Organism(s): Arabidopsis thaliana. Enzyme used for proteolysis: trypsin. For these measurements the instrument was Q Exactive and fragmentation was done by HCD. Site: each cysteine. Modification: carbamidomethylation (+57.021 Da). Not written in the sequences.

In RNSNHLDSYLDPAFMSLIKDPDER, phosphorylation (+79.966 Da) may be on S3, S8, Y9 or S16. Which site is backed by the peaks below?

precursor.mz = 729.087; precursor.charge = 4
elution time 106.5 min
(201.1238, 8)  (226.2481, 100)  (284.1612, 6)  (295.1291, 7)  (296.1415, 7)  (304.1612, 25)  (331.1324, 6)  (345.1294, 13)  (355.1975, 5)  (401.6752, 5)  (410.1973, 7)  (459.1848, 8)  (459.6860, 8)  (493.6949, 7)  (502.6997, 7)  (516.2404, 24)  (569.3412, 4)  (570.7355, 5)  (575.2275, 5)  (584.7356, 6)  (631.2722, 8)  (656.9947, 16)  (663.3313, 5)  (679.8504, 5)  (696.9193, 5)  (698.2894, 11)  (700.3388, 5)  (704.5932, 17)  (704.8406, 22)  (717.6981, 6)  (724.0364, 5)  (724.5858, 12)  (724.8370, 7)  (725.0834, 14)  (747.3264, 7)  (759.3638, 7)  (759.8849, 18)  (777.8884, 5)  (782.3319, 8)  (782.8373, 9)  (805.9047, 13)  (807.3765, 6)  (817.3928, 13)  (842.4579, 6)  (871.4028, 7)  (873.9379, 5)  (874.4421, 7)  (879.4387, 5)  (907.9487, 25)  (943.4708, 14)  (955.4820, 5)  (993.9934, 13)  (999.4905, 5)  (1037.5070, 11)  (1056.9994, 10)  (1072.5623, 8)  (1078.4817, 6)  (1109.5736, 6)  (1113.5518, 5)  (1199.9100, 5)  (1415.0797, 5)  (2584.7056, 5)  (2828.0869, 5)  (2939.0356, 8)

S3 carries the modification: RNS[Phospho]NHLDSYLDPAFMSLIKDPDER. Checked against b_5²⁺ at 345.1294, b_6²⁺ at 401.6752 and b_7²⁺ at 459.1848: S3 fits, no fit for S8. For b_5²⁺ at 345.1294, b_7²⁺ at 459.1848 and b_8²⁺ at 502.6997, S3 gives a match and placement on Y9 gives none. Looking at b_5²⁺ at 345.1294, y_13²⁺ at 759.8849 and y_14²⁺ at 817.3928, the match is with S3, not with S16.

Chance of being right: 99%
Marked peaks: {"296.1415": "b_5-H3PO4²⁺", "304.1612": "y_2", "345.1294": "b_5²⁺", "401.6752": "b_6²⁺", "410.1973": "b_7-H3PO4²⁺", "459.1848": "b_7²⁺", "459.6860": "b_7²⁺ isotope", "493.6949": "b_8-H2O²⁺", "502.6997": "b_8²⁺", "516.2404": "y_4", "575.2275": "b_9-H2O²⁺", "631.2722": "y_5", "698.2894": "b_11²⁺", "704.5932": "precursor-H3PO4⁴⁺", "704.8406": "precursor-H3PO4⁴⁺ isotope", "724.5858": "precursor-H2O⁴⁺", "724.8370": "precursor-H2O⁴⁺ isotope", "725.0834": "precursor-H2O⁴⁺ 2nd isotope", "759.3638": "y_6", "759.8849": "y_13²⁺", "782.3319": "b_13²⁺", "782.8373": "b_13²⁺ isotope", "817.3928": "y_14²⁺", "873.9379": "y_15²⁺", "874.4421": "y_15²⁺ isotope", "1072.5623": "y_9"}